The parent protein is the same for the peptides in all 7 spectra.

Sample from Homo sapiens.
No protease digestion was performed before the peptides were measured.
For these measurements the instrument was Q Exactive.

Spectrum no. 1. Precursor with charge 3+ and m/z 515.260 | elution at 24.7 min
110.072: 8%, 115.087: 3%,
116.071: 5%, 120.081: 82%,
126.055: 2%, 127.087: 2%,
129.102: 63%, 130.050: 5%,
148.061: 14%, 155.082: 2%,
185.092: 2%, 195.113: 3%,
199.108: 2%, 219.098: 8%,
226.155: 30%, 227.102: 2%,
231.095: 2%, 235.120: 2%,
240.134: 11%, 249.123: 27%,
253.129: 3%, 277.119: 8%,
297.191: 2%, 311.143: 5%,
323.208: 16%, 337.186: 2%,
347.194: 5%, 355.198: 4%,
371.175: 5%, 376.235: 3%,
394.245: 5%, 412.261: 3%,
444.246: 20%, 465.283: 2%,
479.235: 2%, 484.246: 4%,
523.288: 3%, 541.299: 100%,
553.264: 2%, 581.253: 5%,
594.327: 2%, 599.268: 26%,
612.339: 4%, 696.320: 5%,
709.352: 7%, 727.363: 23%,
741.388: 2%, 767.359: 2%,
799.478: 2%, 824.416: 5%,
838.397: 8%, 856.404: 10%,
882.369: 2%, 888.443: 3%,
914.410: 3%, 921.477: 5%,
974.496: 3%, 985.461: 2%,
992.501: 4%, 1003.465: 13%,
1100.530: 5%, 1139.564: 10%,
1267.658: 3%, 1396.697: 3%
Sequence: FEKPKEEDPPKAE (confidence 0.99)
Matched peaks: y1 148.061, y2 219.098, y3 347.194, y4 444.246, y5 541.299, y8 914.410, y10 1139.564, y11 1267.658, b2 277.119, b7 888.443, b8 1003.465, b9 1100.530, b12 1396.697, y1-18 130.050, y5-18 523.288, y7-18 767.359, b6-18 741.388, b8-18 985.461, a2 249.123, int(PP) 195.113, int(KP) 226.155, int(PKA) 297.191, int(PPK) 323.208, int(EKP-18) 337.186, int(EKP) 355.198, int(PPKA) 394.245, int(PKEED) 599.268, int(PKEEDP) 696.320, F immonium 120.081

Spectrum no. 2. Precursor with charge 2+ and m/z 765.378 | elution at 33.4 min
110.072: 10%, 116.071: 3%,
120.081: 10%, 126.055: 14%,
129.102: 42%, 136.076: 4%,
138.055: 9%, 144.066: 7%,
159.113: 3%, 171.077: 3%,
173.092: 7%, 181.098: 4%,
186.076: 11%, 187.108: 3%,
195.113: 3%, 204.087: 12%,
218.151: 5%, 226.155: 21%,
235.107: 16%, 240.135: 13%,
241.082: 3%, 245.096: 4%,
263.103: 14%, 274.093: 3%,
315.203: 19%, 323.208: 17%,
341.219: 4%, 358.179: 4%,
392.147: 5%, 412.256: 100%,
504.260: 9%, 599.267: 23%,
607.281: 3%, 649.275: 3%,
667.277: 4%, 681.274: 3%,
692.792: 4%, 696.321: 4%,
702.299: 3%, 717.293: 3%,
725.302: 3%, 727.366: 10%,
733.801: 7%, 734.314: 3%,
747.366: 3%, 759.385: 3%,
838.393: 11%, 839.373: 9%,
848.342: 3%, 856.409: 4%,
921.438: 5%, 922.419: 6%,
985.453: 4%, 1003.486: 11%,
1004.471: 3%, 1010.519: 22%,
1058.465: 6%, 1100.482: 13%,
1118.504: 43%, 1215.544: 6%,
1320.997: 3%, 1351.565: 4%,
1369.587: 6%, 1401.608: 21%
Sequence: DFEKPKEEDPPKA (confidence 0.99)
Matched peaks: y2 218.151, y3 315.203, y4 412.256, y9 1010.519, b2 263.103, b3 392.147, b9 1118.504, b2-18 245.096, a2 235.107, int(PP) 195.113, int(KP) 226.155, int(PPK) 323.208, int(PKEED) 599.267, int(PKEEDP) 696.321, F immonium 120.081

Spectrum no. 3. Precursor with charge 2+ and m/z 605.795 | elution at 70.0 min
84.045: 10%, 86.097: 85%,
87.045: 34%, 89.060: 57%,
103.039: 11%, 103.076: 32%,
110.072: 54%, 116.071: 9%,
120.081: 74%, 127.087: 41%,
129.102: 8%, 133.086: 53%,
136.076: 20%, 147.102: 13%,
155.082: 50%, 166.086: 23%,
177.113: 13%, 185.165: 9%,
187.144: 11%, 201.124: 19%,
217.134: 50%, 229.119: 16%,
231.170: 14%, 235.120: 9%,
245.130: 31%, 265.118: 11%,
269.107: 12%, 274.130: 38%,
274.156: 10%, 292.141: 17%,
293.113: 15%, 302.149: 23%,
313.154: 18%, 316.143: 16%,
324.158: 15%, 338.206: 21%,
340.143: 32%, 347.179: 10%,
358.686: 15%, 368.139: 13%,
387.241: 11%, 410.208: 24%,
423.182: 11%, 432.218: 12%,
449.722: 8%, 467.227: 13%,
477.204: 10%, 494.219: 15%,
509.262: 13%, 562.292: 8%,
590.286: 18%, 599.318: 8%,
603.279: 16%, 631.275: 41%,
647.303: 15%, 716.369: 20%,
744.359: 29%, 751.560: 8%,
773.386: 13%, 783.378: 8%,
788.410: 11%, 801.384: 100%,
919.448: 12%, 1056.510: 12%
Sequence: GPHMAHLGPFF (confidence 0.99)
Matched peaks: y1 166.086, y2 313.154, y3 410.208, y4 467.227, y7 788.410, y8 919.448, y9 1056.510, b2 155.082, b3 292.141, b4 423.182, b5 494.219, b6 631.275, b6^2 316.143, b7 744.359, b8 801.384, b9^2 449.722, b3-18 274.130, b8-18 783.378, a2 127.087, a6 603.279, a7 716.369, a8 773.386, int(PF-28) 217.134, int(PH) 235.120, int(PF) 245.130, int(HM) 269.107, int(GPF) 302.149, int(HMA) 340.143, int(HMAH) 477.204, L/I immonium 86.097, H immonium 110.072, F immonium 120.081

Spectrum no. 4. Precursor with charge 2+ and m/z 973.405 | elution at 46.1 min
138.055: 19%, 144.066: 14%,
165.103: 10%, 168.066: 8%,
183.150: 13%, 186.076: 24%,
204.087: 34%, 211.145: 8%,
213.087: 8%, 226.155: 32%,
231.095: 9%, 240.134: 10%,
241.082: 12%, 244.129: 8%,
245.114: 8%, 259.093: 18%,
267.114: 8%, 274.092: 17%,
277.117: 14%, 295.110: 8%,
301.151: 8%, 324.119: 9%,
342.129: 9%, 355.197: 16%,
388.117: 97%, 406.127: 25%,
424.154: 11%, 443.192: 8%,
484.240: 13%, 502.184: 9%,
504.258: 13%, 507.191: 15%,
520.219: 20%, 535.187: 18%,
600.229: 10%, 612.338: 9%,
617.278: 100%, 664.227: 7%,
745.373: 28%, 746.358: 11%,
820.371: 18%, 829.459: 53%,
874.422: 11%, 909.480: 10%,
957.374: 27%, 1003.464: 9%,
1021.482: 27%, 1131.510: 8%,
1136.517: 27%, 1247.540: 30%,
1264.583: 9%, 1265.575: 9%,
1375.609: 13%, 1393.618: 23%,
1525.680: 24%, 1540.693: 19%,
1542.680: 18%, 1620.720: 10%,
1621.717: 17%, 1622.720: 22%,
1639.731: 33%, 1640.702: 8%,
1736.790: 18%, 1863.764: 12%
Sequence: EEM(ox)FEQDFEKPKEED (confidence 0.99)
Matched peaks: y4 520.219, y5 617.278, y6 745.373, y7 874.422, y8 1021.482, y9 1136.517, y10 1264.583, y11 1393.618, y12 1540.693, b2 259.093, b3 406.127, y8-18 1003.464, y10-17 1247.540, y11-18 1375.609, b2-18 241.082, b3-64 342.129, b3-18 388.117, b4-18 535.187, b5-18 664.227, a2 231.095, int(KP) 226.155, int(FE) 277.117, int(M(ox)F) 295.110, int(EKP) 355.197, int(EM(ox)F) 424.154, int(PKEE) 484.240

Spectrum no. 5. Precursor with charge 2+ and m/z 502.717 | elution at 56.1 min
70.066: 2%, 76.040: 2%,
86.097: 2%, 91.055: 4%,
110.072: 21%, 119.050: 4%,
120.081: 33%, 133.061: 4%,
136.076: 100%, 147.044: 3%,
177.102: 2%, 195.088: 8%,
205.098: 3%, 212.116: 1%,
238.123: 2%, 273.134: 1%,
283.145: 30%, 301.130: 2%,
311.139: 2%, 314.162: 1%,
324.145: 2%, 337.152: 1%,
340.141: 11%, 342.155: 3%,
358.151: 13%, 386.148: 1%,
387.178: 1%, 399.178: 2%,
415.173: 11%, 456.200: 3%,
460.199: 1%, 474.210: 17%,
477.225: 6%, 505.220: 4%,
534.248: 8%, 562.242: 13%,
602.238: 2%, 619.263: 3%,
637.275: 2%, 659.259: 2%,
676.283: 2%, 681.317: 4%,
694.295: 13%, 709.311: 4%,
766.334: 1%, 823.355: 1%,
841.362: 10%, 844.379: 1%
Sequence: YFGYHGFGG (confidence 0.99)
Matched peaks: y1 76.040, y2 133.061, y4 337.152, y5 474.210, y6 637.275, y7 694.295, y8 841.362, b2 311.139, b8-18^2 456.200, a2 283.145, int(FG-28) 177.102, int(HG) 195.088, int(FG) 205.098, int(YH-28) 273.134, int(YH) 301.130, int(HGF) 342.155, int(GYH) 358.151, int(HGFG) 399.178, int(GYHG) 415.173, int(FGYH) 505.220, H immonium 110.072, F immonium 120.081, Y immonium 136.076

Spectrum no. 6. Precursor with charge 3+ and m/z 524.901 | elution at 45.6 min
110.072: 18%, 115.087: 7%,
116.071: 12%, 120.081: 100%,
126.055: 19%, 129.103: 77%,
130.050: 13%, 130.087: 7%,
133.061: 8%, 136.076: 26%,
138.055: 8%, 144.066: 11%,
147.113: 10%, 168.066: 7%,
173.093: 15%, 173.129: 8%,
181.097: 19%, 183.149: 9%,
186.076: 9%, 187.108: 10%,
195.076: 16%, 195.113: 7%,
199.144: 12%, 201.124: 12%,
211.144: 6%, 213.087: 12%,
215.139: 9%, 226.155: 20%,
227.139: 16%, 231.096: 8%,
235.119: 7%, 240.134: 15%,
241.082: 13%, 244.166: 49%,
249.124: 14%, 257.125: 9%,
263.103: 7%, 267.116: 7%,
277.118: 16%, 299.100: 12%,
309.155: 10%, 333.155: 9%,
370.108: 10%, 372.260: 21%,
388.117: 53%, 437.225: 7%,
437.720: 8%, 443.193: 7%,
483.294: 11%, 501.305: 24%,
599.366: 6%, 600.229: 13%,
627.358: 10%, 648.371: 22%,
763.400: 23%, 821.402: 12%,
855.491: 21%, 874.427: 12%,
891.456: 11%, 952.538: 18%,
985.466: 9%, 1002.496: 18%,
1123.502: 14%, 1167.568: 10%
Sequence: EEM(ox)FEQDFEKPK (confidence 0.99)
Matched peaks: y1 147.113, y2 244.166, y3 372.260, y4 501.305, y5 648.371, y6 763.400, y7 891.456, y9 1167.568, y1-18 129.103, y1-17 130.087, y2-18 226.155, y2-17 227.139, y4-18 483.294, y7-17 874.427, y7-18^2 437.225, y7-17^2 437.720, y8-18 1002.496, b2-18 241.082, b3-18 388.117, a2 231.096, int(FE-28) 249.124, int(DF) 263.103, int(FE) 277.118, F immonium 120.081

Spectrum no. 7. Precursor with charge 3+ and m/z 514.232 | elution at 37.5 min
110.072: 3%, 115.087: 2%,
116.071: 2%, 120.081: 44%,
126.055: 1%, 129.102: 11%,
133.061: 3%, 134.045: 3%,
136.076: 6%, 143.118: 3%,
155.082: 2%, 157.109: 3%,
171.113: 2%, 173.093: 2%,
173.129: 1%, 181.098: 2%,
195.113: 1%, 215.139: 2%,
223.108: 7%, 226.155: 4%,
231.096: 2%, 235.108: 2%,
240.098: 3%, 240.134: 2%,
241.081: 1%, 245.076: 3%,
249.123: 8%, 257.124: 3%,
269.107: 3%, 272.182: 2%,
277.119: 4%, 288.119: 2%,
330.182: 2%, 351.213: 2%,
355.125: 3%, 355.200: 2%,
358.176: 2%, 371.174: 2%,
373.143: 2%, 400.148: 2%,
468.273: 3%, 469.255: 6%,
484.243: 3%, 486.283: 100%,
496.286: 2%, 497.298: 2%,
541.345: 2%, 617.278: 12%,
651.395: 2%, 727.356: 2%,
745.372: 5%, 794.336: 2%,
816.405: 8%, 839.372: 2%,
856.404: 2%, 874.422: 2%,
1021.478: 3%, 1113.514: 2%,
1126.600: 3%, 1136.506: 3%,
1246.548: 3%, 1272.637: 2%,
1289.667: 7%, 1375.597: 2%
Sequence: FEQDFEKPKEED (confidence 0.99)
Matched peaks: y1 134.045, y5 617.278, y6 745.372, y7 874.422, y9 1136.506, b2 277.119, b8 1021.478, y2-18 245.076, y6-18 727.356, y7-18 856.404, y10-18 1246.548, y11-18 1375.597, a2 249.123, int(EKP) 355.200, int(PKEE) 484.243, F immonium 120.081

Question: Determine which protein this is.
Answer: Enamelin (ENAM, Q9NRM1).

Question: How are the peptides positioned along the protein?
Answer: GPHMAHLGPFF (68-78), YFGYHGFGG (202-210), EEMFEQDFEKPK (217-228), EEMFEQDFEKPKEED (217-231), FEQDFEKPKEED (220-231), DFEKPKEEDPPKA (223-235), FEKPKEEDPPKAE (224-236).

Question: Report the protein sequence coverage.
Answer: Coverage by residue: 40 of 1142 (4%).